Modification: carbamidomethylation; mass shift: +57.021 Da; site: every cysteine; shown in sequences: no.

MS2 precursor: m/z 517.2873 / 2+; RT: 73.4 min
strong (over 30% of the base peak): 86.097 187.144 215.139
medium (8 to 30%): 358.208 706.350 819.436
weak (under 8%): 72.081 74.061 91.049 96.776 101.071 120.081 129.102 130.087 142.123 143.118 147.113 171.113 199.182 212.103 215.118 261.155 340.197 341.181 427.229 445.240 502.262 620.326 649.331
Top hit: TIIGFGSPNK (confident)
Share of listed intensity explained: 93%
Backbone bonds with an ion: 8 of 9
Neutral mass: 1032.560 Da
Explained peaks: 187.144 a2+, 215.139 b2+, 86.097 Imm-L/I, 706.350 y7+, 819.436 y8+, 358.208 y3+, 649.331 y6+, 502.262 y5+, 120.081 Imm-F, 143.118 internal IG-CO, 129.102 y1-H2O+, 341.181 y3-NH3+, 147.113 y1+, 212.103 internal PN, 340.197 y3-H2O+, 445.240 y4+, 171.113 internal IG, 74.061 a1+, 130.087 y1-NH3+, 427.229 y4-H2O+, 261.155 y2+

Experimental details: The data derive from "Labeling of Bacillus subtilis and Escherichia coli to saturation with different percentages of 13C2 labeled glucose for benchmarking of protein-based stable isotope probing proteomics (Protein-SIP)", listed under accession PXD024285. The study's record names Escherichia coli and Bacillus subtilis subsp. subtilis 6051-HGW. Experimental condition: strain: K12; material: cells; medium: M9 minimal medium with glucose; treatment: glucose-2-13C labeling; dose: 0% 13C2 glucose (natural abundance). Proteins were proteolysed with trypsin. Which instrument and fragmentation? Q Exactive Plus and HCD.